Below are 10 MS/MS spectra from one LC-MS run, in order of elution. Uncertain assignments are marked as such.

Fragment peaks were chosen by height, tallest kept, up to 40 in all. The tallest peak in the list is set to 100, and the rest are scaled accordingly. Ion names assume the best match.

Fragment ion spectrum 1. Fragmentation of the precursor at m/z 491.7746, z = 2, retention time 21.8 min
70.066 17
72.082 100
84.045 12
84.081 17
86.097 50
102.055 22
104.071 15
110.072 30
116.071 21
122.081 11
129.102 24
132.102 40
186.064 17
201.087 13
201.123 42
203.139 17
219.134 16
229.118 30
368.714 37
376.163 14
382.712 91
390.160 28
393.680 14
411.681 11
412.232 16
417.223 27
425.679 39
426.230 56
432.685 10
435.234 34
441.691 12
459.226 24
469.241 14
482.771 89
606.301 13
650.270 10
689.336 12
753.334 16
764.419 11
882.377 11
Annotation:
72.082: imm. V
84.081: imm. K-NH3
86.097: imm. L/I
110.072: imm. H
132.102: y1
201.123: y2-H2O
219.134: y2
382.712: b7++
417.223: b8-H2O++
426.230: b8++
482.771: prec-H2O++
764.419: b7
ID: RDKVAGHSL, 55%; TARHGLQSL, 10%
Another sequence also explains some of the peaks.
Apparently also in the isolation window: VEM(ox)HHEAL (2+), giving y2 203.139, b2 229.118, y4 469.241, y5 606.301, b5 650.270, y6 753.334, y7 882.377

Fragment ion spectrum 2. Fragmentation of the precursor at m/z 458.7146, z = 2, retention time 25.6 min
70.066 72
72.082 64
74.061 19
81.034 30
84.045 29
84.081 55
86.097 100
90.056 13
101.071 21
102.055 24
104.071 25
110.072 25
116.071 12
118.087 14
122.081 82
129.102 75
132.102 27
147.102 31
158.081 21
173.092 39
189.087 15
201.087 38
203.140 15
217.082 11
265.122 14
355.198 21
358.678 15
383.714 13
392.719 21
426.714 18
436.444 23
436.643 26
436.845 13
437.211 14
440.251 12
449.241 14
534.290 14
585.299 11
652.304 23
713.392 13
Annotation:
72.082: imm. V
84.045: imm. E-H2O
101.071: imm. Q
102.055: imm. E
110.072: imm. H
118.087: y1
265.122: y2
426.714: prec-CH4SO++
437.211: b4
652.304: b6
ID: HEAVSQM(ox)V, 60%

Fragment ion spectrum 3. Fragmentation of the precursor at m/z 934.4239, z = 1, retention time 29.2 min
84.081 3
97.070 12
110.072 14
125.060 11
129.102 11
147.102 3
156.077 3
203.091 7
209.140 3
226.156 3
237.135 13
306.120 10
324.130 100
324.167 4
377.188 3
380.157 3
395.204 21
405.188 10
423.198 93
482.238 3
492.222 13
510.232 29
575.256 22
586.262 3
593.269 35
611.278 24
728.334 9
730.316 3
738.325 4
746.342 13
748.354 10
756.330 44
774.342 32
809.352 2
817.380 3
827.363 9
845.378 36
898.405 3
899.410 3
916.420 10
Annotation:
110.072: imm. H
209.140: int HV-CO
237.135: int HV
324.130: b3
324.167: int HVS
395.204: a4
405.188: b4-H2O
423.198: b4
482.238: a5
492.222: b5-H2O
510.232: b5
593.269: b6-H2O
611.278: b6
746.342: a7
756.330: b7-H2O
774.342: b7
817.380: a8
827.363: b8-H2O
845.378: b8
916.420: prec-H2O
ID: ADHVSTYAA, 99%
Bonds covered: 6 of 8; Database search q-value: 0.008; Species: Homo sapiens

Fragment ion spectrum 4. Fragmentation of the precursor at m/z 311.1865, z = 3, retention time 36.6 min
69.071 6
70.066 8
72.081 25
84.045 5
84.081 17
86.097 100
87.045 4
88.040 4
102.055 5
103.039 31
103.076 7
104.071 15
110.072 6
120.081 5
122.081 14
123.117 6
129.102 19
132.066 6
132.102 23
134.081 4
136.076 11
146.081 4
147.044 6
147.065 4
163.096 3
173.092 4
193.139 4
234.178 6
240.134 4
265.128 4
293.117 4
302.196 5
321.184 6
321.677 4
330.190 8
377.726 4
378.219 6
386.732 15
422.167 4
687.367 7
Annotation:
72.081: imm. V
84.045: imm. E-H2O
84.081: imm. K-NH3
86.097: imm. L/I
88.040: imm. D
102.055: imm. E
132.102: y1
240.134: b2-H2O
687.367: b6
ID: KEKDSVIL, 90%
Bonds covered: 2 of 7; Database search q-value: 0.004; Species: Homo sapiens

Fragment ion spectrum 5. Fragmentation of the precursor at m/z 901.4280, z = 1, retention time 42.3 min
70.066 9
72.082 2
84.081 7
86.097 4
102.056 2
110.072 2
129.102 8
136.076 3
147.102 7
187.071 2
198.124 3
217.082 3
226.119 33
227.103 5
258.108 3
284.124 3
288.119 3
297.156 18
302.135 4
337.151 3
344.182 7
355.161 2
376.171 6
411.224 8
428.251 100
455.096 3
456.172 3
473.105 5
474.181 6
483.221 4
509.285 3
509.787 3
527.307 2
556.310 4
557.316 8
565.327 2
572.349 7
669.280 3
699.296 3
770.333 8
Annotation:
70.066: imm. P
86.097: imm. L/I
102.056: imm. E
198.124: int QP-CO
217.082: b2
226.119: int QP
258.108: int EQ
297.156: int QPA
411.224: y4-NH3
428.251: y4
456.172: b4-H2O
474.181: b4
483.221: int EQQP
556.310: y5
699.296: b6
770.333: b7
ID: SEEQQPAL, 85%; SEEQPQAL, 5%
The order of two neighbouring residues is in doubt.
Bonds covered: 5 of 7; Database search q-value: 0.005; Species: Homo sapiens

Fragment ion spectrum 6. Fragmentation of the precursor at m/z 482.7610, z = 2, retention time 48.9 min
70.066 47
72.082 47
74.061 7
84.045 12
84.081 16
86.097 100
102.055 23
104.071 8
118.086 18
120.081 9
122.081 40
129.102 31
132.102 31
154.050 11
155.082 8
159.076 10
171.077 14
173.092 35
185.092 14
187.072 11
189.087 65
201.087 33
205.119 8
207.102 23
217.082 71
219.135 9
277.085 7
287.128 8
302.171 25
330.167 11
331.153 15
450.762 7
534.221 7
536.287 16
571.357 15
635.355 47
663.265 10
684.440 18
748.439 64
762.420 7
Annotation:
72.082: imm. V
74.061: imm. T
84.045: imm. E-H2O
86.097: imm. L/I
102.055: imm. E
132.102: y1
189.087: a2
217.082: b2
302.171: a3
330.167: b3
450.762: prec-CH4SO++
536.287: y4
571.357: y5-CH4SO
635.355: y5
684.440: y6-CH4SO
748.439: y6
ID: SEIVRTM(ox)L, 95%
Bonds covered: 4 of 7; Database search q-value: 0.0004; Species: Homo sapiens

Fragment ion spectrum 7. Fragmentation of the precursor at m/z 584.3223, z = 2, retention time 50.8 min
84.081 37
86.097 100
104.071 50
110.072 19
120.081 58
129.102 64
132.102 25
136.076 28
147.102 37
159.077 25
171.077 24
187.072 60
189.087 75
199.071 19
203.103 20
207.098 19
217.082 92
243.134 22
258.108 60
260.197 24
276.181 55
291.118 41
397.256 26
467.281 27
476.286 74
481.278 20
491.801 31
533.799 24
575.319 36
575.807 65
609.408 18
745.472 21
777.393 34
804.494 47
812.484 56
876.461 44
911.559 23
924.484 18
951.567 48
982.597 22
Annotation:
84.081: imm. K-NH3
86.097: imm. L/I
120.081: imm. F
189.087: a2
199.071: b2-H2O
207.098: y2
217.082: b2
467.281: y8-H2O++
476.286: y8++
481.278: b8++
575.319: prec-H2O++
575.807: prec-NH3++
804.494: y7
951.567: y8
ID: SEFSKRLLST, 90%
Bonds covered: 3 of 9; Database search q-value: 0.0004; Species: Homo sapiens

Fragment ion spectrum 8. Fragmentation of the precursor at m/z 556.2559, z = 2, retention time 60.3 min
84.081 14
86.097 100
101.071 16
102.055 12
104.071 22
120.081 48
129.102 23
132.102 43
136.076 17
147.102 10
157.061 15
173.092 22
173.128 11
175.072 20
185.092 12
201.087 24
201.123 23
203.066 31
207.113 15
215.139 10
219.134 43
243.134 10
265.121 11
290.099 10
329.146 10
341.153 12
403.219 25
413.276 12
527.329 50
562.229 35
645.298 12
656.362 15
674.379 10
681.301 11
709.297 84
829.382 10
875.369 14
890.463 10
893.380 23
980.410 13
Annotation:
86.097: imm. L/I
102.055: imm. E
120.081: imm. F
132.102: y1
157.061: int SS-H2O
175.072: int SS
185.092: int PS
201.123: y2-H2O
219.134: y2
403.219: y4
562.229: b4
645.298: b5-CH4SO
681.301: a5
709.297: b5
829.382: b7-CH4SO
875.369: b7-H2O
893.380: b7
980.410: b8
ID: REM(ox)EFPSSL, 95%
Bonds covered: 4 of 8; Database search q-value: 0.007; Species: Homo sapiens

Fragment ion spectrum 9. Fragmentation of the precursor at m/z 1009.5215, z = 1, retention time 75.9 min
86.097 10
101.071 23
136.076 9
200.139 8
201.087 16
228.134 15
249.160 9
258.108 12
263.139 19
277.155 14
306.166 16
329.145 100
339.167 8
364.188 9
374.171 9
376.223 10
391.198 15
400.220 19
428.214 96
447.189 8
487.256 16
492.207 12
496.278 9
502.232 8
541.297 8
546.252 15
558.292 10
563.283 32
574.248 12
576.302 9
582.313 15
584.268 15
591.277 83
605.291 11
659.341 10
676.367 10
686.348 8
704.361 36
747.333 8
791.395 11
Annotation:
86.097: imm. L/I
101.071: imm. Q
136.076: imm. Y
200.139: int QV-CO
201.087: b2
228.134: int QV
249.160: int YI-CO
258.108: int EQ
263.139: int VY
277.155: int YI
306.166: y3
329.145: b3
364.188: int YIS
376.223: int VYI
391.198: int QVY
400.220: a4
428.214: b4
563.283: a5
574.248: b5-NH3
582.313: y5
591.277: b5
676.367: a6
686.348: b6-H2O
704.361: b6
791.395: b7
ID: AEQVYISSL, 99%
Bonds covered: 6 of 8; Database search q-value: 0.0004; Species: Homo sapiens

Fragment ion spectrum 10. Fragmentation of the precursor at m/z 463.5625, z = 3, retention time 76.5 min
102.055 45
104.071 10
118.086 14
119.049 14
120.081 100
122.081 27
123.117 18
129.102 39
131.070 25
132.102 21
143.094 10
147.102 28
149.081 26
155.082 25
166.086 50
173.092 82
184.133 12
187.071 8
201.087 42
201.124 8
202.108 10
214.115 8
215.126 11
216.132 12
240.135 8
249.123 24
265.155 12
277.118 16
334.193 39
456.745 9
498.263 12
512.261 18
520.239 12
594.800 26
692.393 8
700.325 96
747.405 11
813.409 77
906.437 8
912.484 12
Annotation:
102.055: imm. E
120.081: imm. F
166.086: y1
173.092: a2
201.087: b2
265.155: y2
456.745: y7++
512.261: y8-H2O++
520.239: int FEKD
594.800: y9++
912.484: y7
ID: AEFEKDFKEVF, 90%
Bonds covered: 4 of 10; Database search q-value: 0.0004; Species: Homo sapiens

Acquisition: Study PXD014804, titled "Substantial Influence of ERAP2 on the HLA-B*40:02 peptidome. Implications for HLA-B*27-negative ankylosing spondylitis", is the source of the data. Species: Homo sapiens. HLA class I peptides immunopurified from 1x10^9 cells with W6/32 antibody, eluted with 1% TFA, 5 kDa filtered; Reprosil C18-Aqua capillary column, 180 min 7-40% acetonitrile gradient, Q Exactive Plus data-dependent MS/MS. Sample details: strain: HMy2.C1R transfected with HLA-B*40:02; material: B lymphoblastoid cells; extract: HLA class I-bound peptides (W6/32 immunoaffinity, acid elution). No enzymatic digestion preceded the measurement of these peptides. The experiment used HCD for fragmentation.